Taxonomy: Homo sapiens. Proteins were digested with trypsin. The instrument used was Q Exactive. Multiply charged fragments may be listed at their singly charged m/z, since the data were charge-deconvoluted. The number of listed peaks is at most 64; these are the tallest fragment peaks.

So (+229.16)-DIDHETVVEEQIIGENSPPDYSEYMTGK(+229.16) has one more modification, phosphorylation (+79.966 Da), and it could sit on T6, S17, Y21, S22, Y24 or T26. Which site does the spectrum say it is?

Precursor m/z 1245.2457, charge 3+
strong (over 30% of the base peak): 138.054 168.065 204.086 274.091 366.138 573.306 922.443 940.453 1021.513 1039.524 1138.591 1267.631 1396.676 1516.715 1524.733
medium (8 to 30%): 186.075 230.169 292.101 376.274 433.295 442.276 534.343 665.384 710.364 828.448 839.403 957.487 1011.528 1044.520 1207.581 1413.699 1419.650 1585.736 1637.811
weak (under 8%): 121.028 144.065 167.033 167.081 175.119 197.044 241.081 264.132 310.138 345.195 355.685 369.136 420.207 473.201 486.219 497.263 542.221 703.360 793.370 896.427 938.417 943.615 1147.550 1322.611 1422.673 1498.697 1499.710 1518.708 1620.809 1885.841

The site is S17, that is, (+229.16)-DIDHETVVEEQIIGENS(+79.97)PPDYSEYMTGK(+229.16). Fits S17, not Y21: y8+ at 1207.581, y10+ at 1419.650 and y11+ at 1516.715. Judged by y7+ at 1044.520, y8+ at 1207.581 and y11+ at 1516.715, the fit is to S17 and not to S22. The signal assigned to y7+ at 1044.520, y8+ at 1207.581 and y11+ at 1516.715 is compatible with S17 and not with Y24.

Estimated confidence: 99%
Ions assigned:
cleaved tag: 230.169
int. PPD: 310.138
b1+: 345.195
b4++: 355.685
y1+: 376.274
b5++: 420.207
y2+: 433.295
int. PPDY: 473.201
int. VEEQ: 486.219
y3+: 534.343
b3+: 573.306
y4+: 665.384
b4+: 710.364
y12-H3PO4++: 793.370
y5+: 828.448
b5+: 839.403
b6-H2O+: 922.443
b6+: 940.453
y6+: 957.487
a7+: 1011.528
b7-H2O+: 1021.513
b7+: 1039.524
y7+: 1044.520
b8+: 1138.591
y8+: 1207.581
b9+: 1267.631
y9+: 1322.611
b10+: 1396.676
y10+: 1419.650
y11-H2O+: 1498.697
y11+: 1516.715
b11+: 1524.733
y12-H3PO4+: 1585.736
b12+: 1637.811
y15-H3PO4+: 1885.841